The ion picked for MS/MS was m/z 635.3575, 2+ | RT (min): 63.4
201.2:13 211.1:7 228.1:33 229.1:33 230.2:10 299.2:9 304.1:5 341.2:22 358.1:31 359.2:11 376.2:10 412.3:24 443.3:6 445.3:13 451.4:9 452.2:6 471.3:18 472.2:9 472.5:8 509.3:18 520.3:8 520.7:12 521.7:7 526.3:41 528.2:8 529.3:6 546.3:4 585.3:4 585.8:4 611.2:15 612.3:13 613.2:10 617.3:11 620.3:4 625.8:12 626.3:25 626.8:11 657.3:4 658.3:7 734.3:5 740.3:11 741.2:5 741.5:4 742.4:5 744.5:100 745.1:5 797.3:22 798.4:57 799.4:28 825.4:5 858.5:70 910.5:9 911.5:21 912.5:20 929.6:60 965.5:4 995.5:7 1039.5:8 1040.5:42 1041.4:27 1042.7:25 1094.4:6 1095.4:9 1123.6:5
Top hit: LNIANPTTGLQK 0.99
Formula: C55H96N16O18; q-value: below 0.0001; Source protein: 40S ribosomal protein S6 (AB1Y20_010605, A0AB34IP16); Location: 3-14; Observed mass: 1268.700 Da; Order not fixed by the main ion series: L1-N2, P6-T7, G9-L10
Fragment ions: 445.3 [y4] | 546.3 [y5] | 744.5 [y7] | 858.5 [y8] | 929.6 [y9] | 228.1 [b2] | 341.2 [b3] | 412.3 [b4] | 526.3 [b5] | 825.4 [b8] | 995.5 [b10] | 1123.6 [b11] | 528.2 [y5-H2O] | 911.5 [y9-H2O] | 211.1 [b2-NH3] | 509.3 [b5-NH3] | 626.3 [parent-H2O^2]

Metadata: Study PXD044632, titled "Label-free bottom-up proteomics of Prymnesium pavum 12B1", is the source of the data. Origin (species): Prymnesium parvum. Enzymatic digestion was performed using trypsin. Instrument and fragmentation method: Orbitrap Fusion, CID. Fragment tolerance: 0.5 m/z.